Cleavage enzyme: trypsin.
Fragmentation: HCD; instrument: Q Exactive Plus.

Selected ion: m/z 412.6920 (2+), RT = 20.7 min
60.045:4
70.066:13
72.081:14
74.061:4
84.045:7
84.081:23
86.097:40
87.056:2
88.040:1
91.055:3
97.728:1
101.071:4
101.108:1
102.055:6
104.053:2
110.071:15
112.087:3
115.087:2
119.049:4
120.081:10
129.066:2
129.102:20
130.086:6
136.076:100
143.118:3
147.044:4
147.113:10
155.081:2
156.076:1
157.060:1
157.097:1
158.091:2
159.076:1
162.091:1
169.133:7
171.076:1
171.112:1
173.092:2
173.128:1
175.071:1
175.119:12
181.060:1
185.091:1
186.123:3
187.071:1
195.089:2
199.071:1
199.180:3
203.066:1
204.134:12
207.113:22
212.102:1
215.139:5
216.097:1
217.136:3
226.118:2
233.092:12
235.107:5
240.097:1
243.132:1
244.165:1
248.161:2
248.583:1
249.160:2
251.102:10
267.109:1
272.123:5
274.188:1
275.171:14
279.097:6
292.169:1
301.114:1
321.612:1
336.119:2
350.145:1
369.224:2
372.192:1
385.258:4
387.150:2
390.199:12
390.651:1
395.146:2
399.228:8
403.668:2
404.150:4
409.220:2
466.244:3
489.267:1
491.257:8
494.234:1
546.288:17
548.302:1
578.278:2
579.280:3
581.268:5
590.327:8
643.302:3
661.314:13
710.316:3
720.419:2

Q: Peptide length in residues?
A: 8 residues in total.

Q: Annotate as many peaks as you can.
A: 147.113 = y1 +K, 204.134 = y2 +G, 275.171 = y3 +A, 390.199 = y4 +D, 489.267 = y5 +V, 546.288 = y6 +G, 661.314 = y7 +D, 279.097 = b2 +YD, 336.119 = b3 +G, 129.102 = y1-H2O, 130.086 = y1-NH3, 186.123 = y2-H2O, 643.302 = y7-H2O, 251.102 = a2, 272.123 = DGV internal, 387.150 = DGVD internal, 72.081 = imm. V, 84.081 = imm. K-NH3, 88.040 = imm. D, 101.108 = imm. K, 136.076 = imm. Y

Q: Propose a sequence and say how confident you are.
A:
1. YDGVDAGK: 99%

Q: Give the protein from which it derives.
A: Hydroxymethylglutaryl-CoA synthase, cytoplasmic (Hmgcs1, Q8JZK9), residues 39 to 46.

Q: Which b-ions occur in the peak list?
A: b2 and b3.

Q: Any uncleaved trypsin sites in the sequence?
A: No site was missed.